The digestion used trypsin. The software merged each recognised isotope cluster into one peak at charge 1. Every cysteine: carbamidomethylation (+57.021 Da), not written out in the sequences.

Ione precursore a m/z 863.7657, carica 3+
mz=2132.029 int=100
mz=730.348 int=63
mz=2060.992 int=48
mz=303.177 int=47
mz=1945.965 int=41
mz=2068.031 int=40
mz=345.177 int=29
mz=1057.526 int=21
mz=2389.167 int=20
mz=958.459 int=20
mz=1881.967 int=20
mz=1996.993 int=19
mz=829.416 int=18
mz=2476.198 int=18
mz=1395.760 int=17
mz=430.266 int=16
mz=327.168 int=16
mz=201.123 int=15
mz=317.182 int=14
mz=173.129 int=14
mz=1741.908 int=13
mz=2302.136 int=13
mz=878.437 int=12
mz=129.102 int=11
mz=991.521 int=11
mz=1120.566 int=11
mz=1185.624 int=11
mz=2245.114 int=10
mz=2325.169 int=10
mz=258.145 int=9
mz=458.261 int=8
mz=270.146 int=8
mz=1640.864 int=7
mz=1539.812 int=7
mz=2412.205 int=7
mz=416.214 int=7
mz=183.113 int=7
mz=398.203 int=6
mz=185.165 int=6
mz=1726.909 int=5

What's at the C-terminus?
R, arginine.

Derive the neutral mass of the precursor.
Neutral mass = 3 × (m/z − 1.00728) = 2588.275 Da.

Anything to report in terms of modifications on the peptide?
Yes, this peptide carries oxidation on M9.

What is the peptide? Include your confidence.
ISSGIADGM[Oxidation]TTGSPIKVEVPNTDQR (99%)

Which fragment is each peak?
mz,ion
173.129,a2
183.113,b2-18
201.123,b2
258.145,int(SGI)
270.146,b3-18
303.177,y2
317.182,a4
327.168,b4-18
345.177,b4
430.266,a5
458.261,b5
730.348,y6
829.416,y7
958.459,y8
1057.526,y9
1185.624,y10
1395.760,y12
1539.812,y14
1640.864,y15
1741.908,y16
1881.967,y18-64
1945.965,y18
1996.993,y19-64
2060.992,y19
2068.031,y20-64
2132.029,y20
2245.114,y21
2302.136,y22
2325.169,y23-64
2389.167,y23
2412.205,y24-64
2476.198,y24

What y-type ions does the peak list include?
y2, y6, y7, y8, y9, y10, y12, y14, y15, y16, y18, y19, y20, y21, y22, y23 and y24.

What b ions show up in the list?
b2, b4 and b5.

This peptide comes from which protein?
Chorismate synthase (LOC104231760, A0A1U7WWY9, Nicotiana sylvestris), residues 120 to 144.